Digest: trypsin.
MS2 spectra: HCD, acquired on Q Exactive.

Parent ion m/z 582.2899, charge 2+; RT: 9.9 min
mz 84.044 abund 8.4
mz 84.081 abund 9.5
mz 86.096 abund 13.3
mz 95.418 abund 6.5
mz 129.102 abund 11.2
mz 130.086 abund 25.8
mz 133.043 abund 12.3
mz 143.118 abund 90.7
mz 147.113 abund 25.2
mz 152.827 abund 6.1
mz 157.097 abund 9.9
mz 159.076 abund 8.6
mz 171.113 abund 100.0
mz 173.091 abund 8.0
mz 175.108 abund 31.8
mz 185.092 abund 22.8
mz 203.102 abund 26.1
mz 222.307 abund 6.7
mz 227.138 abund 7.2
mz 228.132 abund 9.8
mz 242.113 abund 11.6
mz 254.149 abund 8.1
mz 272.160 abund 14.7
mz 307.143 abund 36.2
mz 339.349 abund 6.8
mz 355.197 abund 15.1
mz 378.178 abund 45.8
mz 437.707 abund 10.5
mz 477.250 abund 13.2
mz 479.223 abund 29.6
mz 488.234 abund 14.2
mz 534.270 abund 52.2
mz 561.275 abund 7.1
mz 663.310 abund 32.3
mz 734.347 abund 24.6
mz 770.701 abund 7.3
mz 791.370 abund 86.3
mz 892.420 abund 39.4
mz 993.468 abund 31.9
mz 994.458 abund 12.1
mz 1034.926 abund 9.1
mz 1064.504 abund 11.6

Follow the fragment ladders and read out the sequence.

The precursor appears at m/z 582.2899 with charge 2+; its neutral mass is 1162.565 Da.

y series from the C-terminal end, starting value H2O + H+ (19.018):
y1 147.113: +128.095 = K
y2 307.143: +160.030 = C(+57.02)
y3 378.178: +71.035 = A
y4 477.250: +99.072 = V
y5 534.270: +57.020 = G
y6 663.310: +129.040 = E
y7 734.347: +71.037 = A
y8 791.370: +57.023 = G
y9 892.420: +101.050 = T
y10 993.468: +101.048 = T
y11 1064.504: +71.036 = A
Taking the last y ion from MH+ leaves 99.07 = V

b fragments, read from the N-terminus, starting with one proton (1.007):
b2 171.113: +170.106 = a gap that could be A + V, or G + L/I
b3 272.160: +101.047 = T

So the match is VATTGAEGVAC(cam)K, and its mass works out to 1162.565 Da.

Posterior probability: 99%
What each peak is: 147.113 y1 | 307.143 y2 | 378.178 y3 | 477.250 y4 | 534.270 y5 | 663.310 y6 | 734.347 y7 | 791.370 y8 | 892.420 y9 | 993.468 y10 | 1064.504 y11 | 171.113 b2 | 272.160 b3 | 129.102 y1-H2O | 130.086 y1-NH3 | 437.707 y9-H2O^2 | 488.234 y10-H2O^2 | 254.149 b3-H2O | 355.197 b4-H2O | 143.118 a2 | 157.097 internal-GV | 159.076 internal-TG | 173.091 internal-AT | 175.108 internal-TT-CO | 185.092 internal-TT-H2O | 203.102 internal-TT | 84.044 Imm-E-H2O | 84.081 Imm-K-NH3 | 133.043 Imm-C(cam)